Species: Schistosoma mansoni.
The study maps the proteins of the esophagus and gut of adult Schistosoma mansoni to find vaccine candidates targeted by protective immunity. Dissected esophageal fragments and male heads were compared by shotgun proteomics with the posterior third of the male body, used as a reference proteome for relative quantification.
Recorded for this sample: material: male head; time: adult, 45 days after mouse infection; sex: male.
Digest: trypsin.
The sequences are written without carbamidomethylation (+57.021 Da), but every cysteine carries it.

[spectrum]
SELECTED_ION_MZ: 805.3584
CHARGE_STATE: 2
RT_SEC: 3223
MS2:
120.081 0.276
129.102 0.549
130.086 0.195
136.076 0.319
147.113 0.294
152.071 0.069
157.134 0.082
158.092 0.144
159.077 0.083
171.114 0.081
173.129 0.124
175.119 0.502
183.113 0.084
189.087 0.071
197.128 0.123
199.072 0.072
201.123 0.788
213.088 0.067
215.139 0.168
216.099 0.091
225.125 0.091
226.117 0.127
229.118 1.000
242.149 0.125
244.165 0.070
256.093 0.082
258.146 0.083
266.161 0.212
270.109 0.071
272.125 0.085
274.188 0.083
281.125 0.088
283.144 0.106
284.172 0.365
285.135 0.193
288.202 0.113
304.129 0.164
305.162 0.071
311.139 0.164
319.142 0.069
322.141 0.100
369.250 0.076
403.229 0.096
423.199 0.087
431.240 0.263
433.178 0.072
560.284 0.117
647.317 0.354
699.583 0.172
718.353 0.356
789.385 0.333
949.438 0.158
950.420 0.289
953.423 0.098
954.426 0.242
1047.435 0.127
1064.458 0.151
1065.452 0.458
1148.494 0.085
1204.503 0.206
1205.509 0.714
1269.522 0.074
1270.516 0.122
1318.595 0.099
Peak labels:
m/z 147.113: y1
m/z 284.172: y2
m/z 431.240: y3
m/z 560.284: y4
m/z 647.317: y5
m/z 718.353: y6
m/z 789.385: y7
m/z 1064.458: y9
m/z 229.118: b2
m/z 129.102: y1-H2O
m/z 130.086: y1-NH3
m/z 266.161: y2-H2O
m/z 1047.435: y9-NH3
m/z 1204.503: y11-CH4SO
m/z 201.123: a2
m/z 433.178: internal IGM[+15.9949]D
m/z 120.081: immonium F
Candidates, best first:
* VEIGM[+15.9949]DCAASEFHK, probable
Mods: oxidation on M5; Formula: C67H104N18O24S2; Monoisotopic mass: 1608.6912 Da; Precursor mass error: +6.8 ppm; Intensity explained: 46%; Neutral mass: 1608.702 Da; Order taken from the database: V1-E2, I3-M5, D6-C7